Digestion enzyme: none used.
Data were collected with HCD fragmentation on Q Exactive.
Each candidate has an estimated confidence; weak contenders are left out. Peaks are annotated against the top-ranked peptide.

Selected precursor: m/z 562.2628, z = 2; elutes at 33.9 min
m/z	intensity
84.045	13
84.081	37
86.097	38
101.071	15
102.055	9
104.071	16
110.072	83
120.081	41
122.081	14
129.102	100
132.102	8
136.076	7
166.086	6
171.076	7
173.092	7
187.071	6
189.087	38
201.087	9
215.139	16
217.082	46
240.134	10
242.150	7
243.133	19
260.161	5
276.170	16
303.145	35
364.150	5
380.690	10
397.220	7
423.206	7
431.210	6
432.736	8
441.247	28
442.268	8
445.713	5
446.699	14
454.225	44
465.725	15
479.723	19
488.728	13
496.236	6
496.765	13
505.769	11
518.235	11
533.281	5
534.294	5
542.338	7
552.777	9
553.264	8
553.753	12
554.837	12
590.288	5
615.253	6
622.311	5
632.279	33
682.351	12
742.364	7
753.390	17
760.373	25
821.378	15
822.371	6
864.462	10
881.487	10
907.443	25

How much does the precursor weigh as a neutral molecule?
The calculation (m/z − 1.00728) × 2 returns 1122.511 Da.

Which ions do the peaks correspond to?
* 84.045 = imm. E-H2O
* 84.081 = imm. K-NH3
* 101.071 = imm. Q
* 102.055 = imm. E
* 110.072 = imm. H
* 120.081 = imm. F
* 166.086 = y1
* 189.087 = a2
* 217.082 = b2
* 276.170 = internal-FK
* 303.145 = y2
* 364.150 = b3
* 380.690 = y6++
* 445.713 = y7-NH3++
* 454.225 = y7++
* 479.723 = b8++
* 518.235 = y4
* 553.753 = precursor-NH3++
* 615.253 = y5-NH3
* 632.279 = y5
* 742.364 = y6-H2O
* 760.373 = y6
* 821.378 = b7
* 907.443 = y7

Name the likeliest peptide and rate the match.
#1 SEFKNSQHF (prob. 99%)

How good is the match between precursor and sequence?
The calculated m/z is 562.2620, so the error is +1.4 ppm.